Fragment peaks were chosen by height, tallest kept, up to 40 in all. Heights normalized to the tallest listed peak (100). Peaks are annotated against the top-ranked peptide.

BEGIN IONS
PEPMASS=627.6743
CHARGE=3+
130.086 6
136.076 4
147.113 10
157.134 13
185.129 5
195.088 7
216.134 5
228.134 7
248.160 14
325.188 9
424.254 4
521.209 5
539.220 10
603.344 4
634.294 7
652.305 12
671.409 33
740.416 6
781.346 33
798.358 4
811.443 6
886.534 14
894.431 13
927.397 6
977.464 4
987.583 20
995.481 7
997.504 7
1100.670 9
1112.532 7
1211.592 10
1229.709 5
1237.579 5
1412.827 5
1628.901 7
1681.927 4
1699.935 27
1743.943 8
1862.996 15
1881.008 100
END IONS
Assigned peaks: [(147.113, "y1 +K"), (248.160, "y2 +T"), (671.409, "y6"), (886.534, "y8 +SK"), (987.583, "y9 +T"), (1100.670, "y10 +L"), (1229.709, "y11 +E"), (1743.943, "y16"), (195.088, "b2 +HG"), (539.220, "b5 +QDT"), (652.305, "b6 +I"), (781.346, "b7 +E"), (894.431, "b8 +L"), (995.481, "b9 +T"), (130.086, "y1-NH3"), (521.209, "b5-H2O"), (634.294, "b6-H2O"), (977.464, "b9-H2O"), (1881.008, "p"), (216.134, "int SK"), (228.134, "int NL"), (325.188, "int PNL"), (424.254, "int PNLV")]
Putative IDs: {"HGQDTIELTSKPNLVTK": "99%"}
PTMs: none; Chemical formula: C81H137N23O28; Bond coverage: 10 of 16; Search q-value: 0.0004; Source protein: Opine dehydrogenase domain-containing protein (NEMVEDRAFT_v1g179381, A7RLH1); Taxon: Nematostella vectensis; Observed mass: 1880.001 Da; Order not shown by the fragments: Q3-T5, S10-K11, P12-V15

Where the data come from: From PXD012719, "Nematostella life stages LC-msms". Material from Nematostella vectensis was analysed. Proteins were digested with trypsin. Which instrument? Q Exactive. These are deconvoluted peaks, so an ion of higher charge, the precursor included, can appear at its 1+ m/z.